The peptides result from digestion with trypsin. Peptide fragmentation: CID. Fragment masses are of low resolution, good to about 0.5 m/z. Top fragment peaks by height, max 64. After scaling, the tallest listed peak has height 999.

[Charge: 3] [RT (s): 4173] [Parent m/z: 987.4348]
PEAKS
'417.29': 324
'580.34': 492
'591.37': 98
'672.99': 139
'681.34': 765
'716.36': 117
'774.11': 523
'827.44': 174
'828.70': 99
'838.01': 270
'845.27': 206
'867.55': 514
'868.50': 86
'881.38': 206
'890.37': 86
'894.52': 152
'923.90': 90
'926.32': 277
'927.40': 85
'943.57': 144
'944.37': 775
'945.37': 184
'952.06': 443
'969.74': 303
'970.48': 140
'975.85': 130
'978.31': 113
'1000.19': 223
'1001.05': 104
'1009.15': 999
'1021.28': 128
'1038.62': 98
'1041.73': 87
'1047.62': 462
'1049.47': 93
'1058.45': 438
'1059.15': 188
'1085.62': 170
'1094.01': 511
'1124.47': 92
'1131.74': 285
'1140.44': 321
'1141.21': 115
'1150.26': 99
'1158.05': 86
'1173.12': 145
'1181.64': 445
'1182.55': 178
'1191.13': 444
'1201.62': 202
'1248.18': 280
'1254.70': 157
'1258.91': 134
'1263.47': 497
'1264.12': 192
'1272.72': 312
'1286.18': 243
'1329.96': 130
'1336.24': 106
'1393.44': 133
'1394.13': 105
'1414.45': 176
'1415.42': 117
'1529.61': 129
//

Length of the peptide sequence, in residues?
It has 24 residues.

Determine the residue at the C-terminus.
It is arginine (R).

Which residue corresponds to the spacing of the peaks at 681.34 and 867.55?
A residue mass of 186.08, that of tryptophan (W), matches the observed gap of 186.21.

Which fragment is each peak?
| m/z | ion |
|---|---|
| 417.29 | y3 |
| 580.34 | y4 |
| 591.37 | y9^2 |
| 672.99 | y10^2 |
| 681.34 | y5 |
| 716.36 | y11^2 |
| 774.11 | y12^2 |
| 827.44 | b7-H2O |
| 838.01 | y13^2 |
| 845.27 | b7 |
| 867.55 | y6 |
| 868.50 | y6 M+1 |
| 881.38 | b15-H2O^2 |
| 890.37 | b15^2 |
| 894.52 | y14^2 |
| 926.32 | b8-H2O |
| 944.37 | b8 |
| 945.37 | b8 M+1 |
| 952.06 | y15^2 |
| 1009.15 | y16^2 |
| 1038.62 | b18-H2O^2 |
| 1047.62 | b18^2 |
| 1058.45 | b9 or y17^2 |
| 1094.01 | y18^2 |
| 1124.47 | y8 |
| 1131.74 | b19-H2O^2 |
| 1140.44 | b19^2 |
| 1158.05 | y19^2 |
| 1181.64 | y9 |
| 1182.55 | y9 M+1 |
| 1191.13 | b20^2 |
| 1201.62 | y20^2 |
| 1258.91 | y21^2 |
| 1263.47 | b21-H2O^2 |
| 1272.72 | b21^2 |
| 1329.96 | b22^2 |
| 1393.44 | b23^2 |
| 1529.61 | b13 |

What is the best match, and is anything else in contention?
- EQWDSQAVNDLQDSYGQEWTYNQR (99%)

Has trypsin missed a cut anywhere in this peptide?
No missed sites.

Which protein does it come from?
Sodium/potassium-transporting ATPase subunit alpha (CGI_10005591, K1R0L4), residues 915 to 938; it is shared, with other genes numbering 1.

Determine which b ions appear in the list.
b7, b8, b13, b15, b18, b19, b20, b21, b22 and b23.